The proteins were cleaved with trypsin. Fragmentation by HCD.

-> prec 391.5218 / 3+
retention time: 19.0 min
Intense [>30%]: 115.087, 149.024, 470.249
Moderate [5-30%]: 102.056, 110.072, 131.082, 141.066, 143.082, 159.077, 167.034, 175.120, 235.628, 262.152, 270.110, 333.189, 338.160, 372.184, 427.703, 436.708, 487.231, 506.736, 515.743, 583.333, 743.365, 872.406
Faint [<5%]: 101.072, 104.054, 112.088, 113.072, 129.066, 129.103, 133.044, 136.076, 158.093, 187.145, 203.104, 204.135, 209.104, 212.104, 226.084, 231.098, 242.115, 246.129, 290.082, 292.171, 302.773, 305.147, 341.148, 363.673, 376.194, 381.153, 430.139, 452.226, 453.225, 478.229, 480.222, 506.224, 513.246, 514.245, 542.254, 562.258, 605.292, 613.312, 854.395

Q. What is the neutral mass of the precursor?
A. 1171.544 Da [(m/z − 1.00728) × 3].

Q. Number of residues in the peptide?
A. It contains 11 residues.

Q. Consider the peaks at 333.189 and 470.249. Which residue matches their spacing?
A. Gap of 137.060 observed, consistent with residue mass 137.059 for histidine (H).

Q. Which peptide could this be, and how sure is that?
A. AAGTEC[+57.0215]LHASR
Est. probability: 0.99

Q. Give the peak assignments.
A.
175.12,y1
262.15,y2
333.19,y3
470.25,y4
235.63,y4^2+
583.33,y5
292.17,y5^2+
743.37,y6
372.18,y6^2+
872.41,y7
436.71,y7^2+
487.23,y8^2+
515.74,y9^2+
143.08,b2
158.09,y1-17
453.23,y4-17
363.67,y6-17^2+
854.40,y7-18
427.70,y7-18^2+
478.23,y8-18^2+
506.74,y9-18^2+
542.25,y10-18^2+
115.09,a2
101.07,internal-AG-28
129.07,internal-AG
131.08,internal-GT-28
141.07,internal-GT-18
159.08,internal-GT
203.10,internal-TE-28
209.10,internal-HA
231.10,internal-TE
290.08,internal-EC[+57.0215]
102.06,E immonium
110.07,H immonium
112.09,R-17 immonium
133.04,C(cam) immonium